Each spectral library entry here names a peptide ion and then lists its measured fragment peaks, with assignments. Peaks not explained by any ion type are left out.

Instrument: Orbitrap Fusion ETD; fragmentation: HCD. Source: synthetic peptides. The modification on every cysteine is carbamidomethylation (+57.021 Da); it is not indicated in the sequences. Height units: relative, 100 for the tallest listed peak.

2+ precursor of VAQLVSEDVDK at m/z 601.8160
101.071;29 (imm(Q))
129.102;17 (y1-H2O)
130.086;4 (y1-NH3)
143.118;24 (a2)
147.113;13 (y1)
171.113;29 (b2)
200.103;16 (internal AQ)
214.154;9 (internal QL-CO)
217.081;4 (internal SE)
242.150;10 (internal QL)
262.139;17 (y2)
271.176;4 (a3)
299.171;61 (b3)
313.187;10 (internal AQL)
332.108;6 (internal SED)
341.219;4 (internal QLV)
361.206;12 (y3)
384.260;6 (a4)
396.192;4 (y7^2+)
412.255;25 (b4)
431.174;8 (internal VSED)
476.235;15 (y4)
507.758;57 (y9-H2O^2+)
511.322;3 (b5)
605.275;13 (y5)
674.300;4 (y6-H2O)
692.309;97 (y6)
791.377;100 (y7)
904.461;80 (y8)
1014.510;4 (y9-H2O)
1015.494;18 (y9-NH3)
1032.520;19 (y9)
1103.556;14 (y10)
Confidence: firm, 99%